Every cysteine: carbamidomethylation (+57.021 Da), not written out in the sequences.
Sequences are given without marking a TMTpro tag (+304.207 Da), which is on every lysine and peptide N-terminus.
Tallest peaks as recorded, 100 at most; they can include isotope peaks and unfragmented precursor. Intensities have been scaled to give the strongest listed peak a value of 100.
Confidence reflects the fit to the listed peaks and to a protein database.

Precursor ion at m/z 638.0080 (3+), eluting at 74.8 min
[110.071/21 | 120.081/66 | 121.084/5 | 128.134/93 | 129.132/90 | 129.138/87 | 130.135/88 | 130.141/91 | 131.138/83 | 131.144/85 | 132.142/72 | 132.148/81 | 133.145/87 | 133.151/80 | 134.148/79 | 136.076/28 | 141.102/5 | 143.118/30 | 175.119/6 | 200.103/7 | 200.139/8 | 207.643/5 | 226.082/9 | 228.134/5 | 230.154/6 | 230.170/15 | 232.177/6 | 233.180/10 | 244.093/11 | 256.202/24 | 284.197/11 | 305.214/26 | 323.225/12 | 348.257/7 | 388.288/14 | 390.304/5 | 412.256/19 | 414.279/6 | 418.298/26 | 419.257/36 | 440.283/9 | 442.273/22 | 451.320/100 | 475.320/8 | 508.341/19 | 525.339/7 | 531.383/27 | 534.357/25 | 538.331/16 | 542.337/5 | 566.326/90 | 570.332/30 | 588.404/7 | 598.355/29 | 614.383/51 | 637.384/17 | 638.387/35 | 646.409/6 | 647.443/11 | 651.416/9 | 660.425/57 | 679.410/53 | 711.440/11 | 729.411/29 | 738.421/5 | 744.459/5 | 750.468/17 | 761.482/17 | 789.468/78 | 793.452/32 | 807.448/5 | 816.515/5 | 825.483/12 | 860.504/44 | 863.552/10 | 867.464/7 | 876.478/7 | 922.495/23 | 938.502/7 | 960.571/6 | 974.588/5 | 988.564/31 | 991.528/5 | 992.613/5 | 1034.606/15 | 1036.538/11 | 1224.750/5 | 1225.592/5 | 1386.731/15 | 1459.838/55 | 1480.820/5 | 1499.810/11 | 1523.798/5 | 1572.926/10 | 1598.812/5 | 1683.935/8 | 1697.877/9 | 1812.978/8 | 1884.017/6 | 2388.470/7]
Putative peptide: NFLNENFDYK
Certainty: 99%
Mods: only the fixed ones
Formula: C76[13C]14H132N16[15N]4O25
Theoretical neutral mass: 1911.0024 Da
Explained intensity: 61%
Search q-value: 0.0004
Source protein: Dedicator of cytokinesis protein 4 (Dock4, A0A8I5ZNR8)
Residues: 993-1002
Species: Rattus norvegicus
Observed mass: 1911.002 Da
Residues the ladder does not order: none
Marked peaks:
immonium F	120.08
immonium F+i	121.08
tag reporter	128.13
tag reporter	129.13
tag reporter	129.14
tag reporter	130.14
tag reporter	130.14
tag reporter	131.14
tag reporter	131.14
tag reporter	132.14
tag reporter	132.15
tag reporter	133.15
tag reporter	133.15
tag reporter	134.15
immonium Y	136.08
cleaved tag	305.21
b1	419.26
y1	451.32
a2	538.33
b2	566.33
y2	614.38
a3	651.42
b3	679.41
y3	729.41
b4	793.45
y4	876.48
b5	922.50
b6	1036.54

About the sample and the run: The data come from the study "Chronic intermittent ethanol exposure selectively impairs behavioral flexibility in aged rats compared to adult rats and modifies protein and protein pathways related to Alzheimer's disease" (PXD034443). Organism of origin: Rattus norvegicus. Digestion protease: trypsin. Acquisition was done on Q Exactive HF.